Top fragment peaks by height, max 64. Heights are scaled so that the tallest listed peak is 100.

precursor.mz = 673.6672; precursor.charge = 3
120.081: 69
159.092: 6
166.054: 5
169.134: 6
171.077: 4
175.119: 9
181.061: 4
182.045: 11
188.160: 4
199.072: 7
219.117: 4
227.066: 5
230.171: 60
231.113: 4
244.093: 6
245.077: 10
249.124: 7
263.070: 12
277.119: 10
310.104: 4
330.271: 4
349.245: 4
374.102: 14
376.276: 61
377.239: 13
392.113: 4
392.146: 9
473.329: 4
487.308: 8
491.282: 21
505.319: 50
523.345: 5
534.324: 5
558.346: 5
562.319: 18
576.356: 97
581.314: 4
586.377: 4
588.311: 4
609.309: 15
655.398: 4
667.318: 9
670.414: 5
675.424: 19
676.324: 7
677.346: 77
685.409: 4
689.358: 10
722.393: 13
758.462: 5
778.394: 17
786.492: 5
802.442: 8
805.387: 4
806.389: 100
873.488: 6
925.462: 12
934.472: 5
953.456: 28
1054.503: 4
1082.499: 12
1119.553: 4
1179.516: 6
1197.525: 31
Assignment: [TMT6plex]-FNADEFEDM[Oxidation]VAEK[TMT6plex]
Certainty: confident
Alternative assignments: none in contention
PTMs: a TMT 6/10/11-plex tag on the N-terminus, oxidation on M9 and a TMT 6/10/11-plex tag on K13 | Formula: C83[13C]8H137N17[15N]2O30S | Precursor mass error: +4.4 ppm | Matched intensity: 81% | Cleavages seen: 12 of 12 | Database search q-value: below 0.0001
Interpreted peaks:
120.08 → imm. F
227.07 → DE-H2O internal
230.17 → tag ion
245.08 → DE internal
249.12 → EF-CO internal
263.07 → DM[Oxidation] internal
277.12 → EF internal
349.25 → a1
374.10 → EDM[Oxidation]-H2O internal
376.28 → y1
377.24 → b1
392.11 → EDM[Oxidation] internal
392.15 → DEF internal
487.31 → y2-H2O
491.28 → b2
505.32 → y2
534.32 → a3
558.35 → y3-H2O
562.32 → b3
576.36 → y3
675.42 → y4
677.35 → b4
758.46 → y5-CH4SO
778.39 → a5
806.39 → b5
873.49 → y6-CH4SO
925.46 → a6
953.46 → b6
1054.50 → a7
1082.50 → b7
1179.52 → b8-H2O
1197.53 → b8

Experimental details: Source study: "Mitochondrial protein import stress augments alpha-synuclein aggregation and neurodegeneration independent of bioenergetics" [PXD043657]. Origin (species): Mus musculus. The enzyme used for digestion was trypsin. Spectrometer: Orbitrap Fusion Lumos.